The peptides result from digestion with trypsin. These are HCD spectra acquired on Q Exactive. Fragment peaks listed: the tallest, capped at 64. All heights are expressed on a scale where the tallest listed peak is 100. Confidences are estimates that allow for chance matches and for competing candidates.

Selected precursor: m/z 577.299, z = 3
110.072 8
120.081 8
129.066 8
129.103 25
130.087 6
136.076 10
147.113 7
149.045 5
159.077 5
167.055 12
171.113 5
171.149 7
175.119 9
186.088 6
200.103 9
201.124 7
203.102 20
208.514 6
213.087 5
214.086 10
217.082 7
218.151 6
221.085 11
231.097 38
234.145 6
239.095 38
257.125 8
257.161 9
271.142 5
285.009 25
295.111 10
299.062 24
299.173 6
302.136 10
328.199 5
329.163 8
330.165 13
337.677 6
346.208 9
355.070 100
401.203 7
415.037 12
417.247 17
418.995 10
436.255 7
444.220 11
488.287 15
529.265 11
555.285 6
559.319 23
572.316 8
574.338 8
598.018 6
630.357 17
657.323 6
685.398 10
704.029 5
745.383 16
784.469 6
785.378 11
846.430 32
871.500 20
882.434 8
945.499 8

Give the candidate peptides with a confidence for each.
TEVAQQQVTDAAAAQAK, probability 99%

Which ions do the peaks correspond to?
129.103 y1-H2O; 130.087 y1-NH3; 147.113 y1; 201.124 y2-NH3; 203.102 a2; 213.087 b2-H2O; 218.151 y2; 231.097 b2; 271.142 internal AAQ; 299.173 internal VAQ; 328.199 y3-H2O; 330.165 b3; 346.208 y3; 401.203 b4; 417.247 y4; 488.287 y5; 529.265 b5; 559.319 y6; 630.357 y7; 657.323 b6; 745.383 y8; 785.378 b7; 846.430 y9; 945.499 y10

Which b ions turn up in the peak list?
b2, b3, b4, b5, b6 and b7.